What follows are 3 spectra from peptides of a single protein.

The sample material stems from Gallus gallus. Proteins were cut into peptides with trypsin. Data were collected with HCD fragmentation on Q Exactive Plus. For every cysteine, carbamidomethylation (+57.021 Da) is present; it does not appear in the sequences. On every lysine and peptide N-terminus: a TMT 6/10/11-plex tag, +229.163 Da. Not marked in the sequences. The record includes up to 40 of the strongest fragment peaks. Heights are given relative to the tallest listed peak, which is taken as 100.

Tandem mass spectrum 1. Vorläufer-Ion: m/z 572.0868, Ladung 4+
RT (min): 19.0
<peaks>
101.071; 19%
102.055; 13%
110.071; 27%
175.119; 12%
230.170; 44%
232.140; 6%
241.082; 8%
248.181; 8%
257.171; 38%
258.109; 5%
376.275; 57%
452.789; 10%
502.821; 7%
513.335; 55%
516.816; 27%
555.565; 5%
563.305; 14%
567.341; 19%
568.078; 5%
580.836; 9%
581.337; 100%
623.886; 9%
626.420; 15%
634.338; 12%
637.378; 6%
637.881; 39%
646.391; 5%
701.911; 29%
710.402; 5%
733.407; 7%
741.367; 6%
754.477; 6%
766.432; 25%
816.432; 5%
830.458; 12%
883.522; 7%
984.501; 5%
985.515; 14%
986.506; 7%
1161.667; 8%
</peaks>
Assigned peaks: 376.275: y(1) +K; 513.335: y(2) +H; 257.171: y(2)++; 626.420: y(3) +L; 754.477: y(4) +Q; 883.522: y(5) +E; 452.789: b(4)++; 516.816: b(5)++ +Q; 1161.667: b(6) +E; 581.337: b(6)++; 637.881: b(7)++ +I; 701.911: b(8)++ +Q; 766.432: b(9)++ +E; 830.458: b(10)++ +Q; 258.109: internal QE; 101.071: imm(Q); 102.055: imm(E); 110.071: imm(H); 230.170: whole tag
Ranked matches:
* KVMSQEIQEQLHK (confidence 99%)

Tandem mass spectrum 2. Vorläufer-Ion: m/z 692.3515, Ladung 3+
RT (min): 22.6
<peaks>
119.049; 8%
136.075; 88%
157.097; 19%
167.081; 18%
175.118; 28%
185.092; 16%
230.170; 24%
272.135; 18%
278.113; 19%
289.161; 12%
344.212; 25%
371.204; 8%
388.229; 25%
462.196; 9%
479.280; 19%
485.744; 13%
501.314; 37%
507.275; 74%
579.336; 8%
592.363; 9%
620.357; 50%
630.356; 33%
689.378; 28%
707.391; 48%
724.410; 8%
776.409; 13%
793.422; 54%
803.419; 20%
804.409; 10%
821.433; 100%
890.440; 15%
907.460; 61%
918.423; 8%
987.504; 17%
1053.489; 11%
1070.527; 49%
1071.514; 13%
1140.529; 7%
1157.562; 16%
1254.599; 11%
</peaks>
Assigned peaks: 175.118: y(1) +R; 289.161: y(2) +N; 388.229: y(3) +V; 501.314: y(4) +I; 630.356: y(5) +E; 793.422: y(6) +Y; 907.460: y(7) +N; 1070.527: y(8) +Y; 1157.562: y(9) +S; 1254.599: y(10) +P; 344.212: b(1) +N; 507.275: b(2) +Y; 620.357: b(3) +L; 707.391: b(4) +S; 821.433: b(5) +N; 272.135: y(2)-NH3; 371.204: y(3)-NH3; 890.440: y(7)-NH3; 1053.489: y(8)-NH3; 1140.529: y(9)-NH3; 689.378: b(4)-H2O; 803.419: b(5)-H2O; 804.409: b(5)-NH3; 987.504: b(7)-H2O; 479.280: a(2); 592.363: a(3); 157.097: internal PS-CO; 167.081: internal PS-H2O; 185.092: internal PS; 278.113: internal YN; 462.196: internal NPSY; 136.075: imm(Y); 230.170: whole tag
Ranked matches:
* NYLSNPSYNYEIVNR (confidence 99%)

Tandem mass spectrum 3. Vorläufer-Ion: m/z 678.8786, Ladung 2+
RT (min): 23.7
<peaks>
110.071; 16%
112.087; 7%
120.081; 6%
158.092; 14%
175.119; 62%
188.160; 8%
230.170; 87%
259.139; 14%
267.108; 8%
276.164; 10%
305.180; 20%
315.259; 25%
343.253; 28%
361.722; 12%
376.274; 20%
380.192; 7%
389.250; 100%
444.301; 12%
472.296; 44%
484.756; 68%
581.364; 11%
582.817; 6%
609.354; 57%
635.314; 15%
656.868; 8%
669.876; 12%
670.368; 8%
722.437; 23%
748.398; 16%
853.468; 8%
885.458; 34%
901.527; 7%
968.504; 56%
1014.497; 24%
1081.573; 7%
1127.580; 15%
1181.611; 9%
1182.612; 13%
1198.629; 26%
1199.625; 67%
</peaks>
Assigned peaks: 175.119: y(1) +R; 276.164: y(2) +T; 389.250: y(3) +L; 635.314: y(5) +MD; 748.398: y(6) +I; 885.458: y(7) +H; 1014.497: y(8) +E; 343.253: b(1) +L; 472.296: b(2) +E; 609.354: b(3) +H; 722.437: b(4) +I; 361.722: b(4)++; 968.504: b(6) +MD; 484.756: b(6)++; 158.092: y(1)-NH3; 259.139: y(2)-NH3; 582.817: b(8)-H2O++; 315.259: a(1); 444.301: a(2); 581.364: a(3); 669.876: parent-H2O++; 670.368: parent-NH3++; 267.108: internal EH; 380.192: internal EHI; 110.071: imm(H); 112.087: imm(R-NH3); 230.170: whole tag
Ranked matches:
* LEHIMDLTR (confidence 99%)

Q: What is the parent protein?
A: Dynein heavy chain, cytosolic (DYNC1H1, F1NKL4).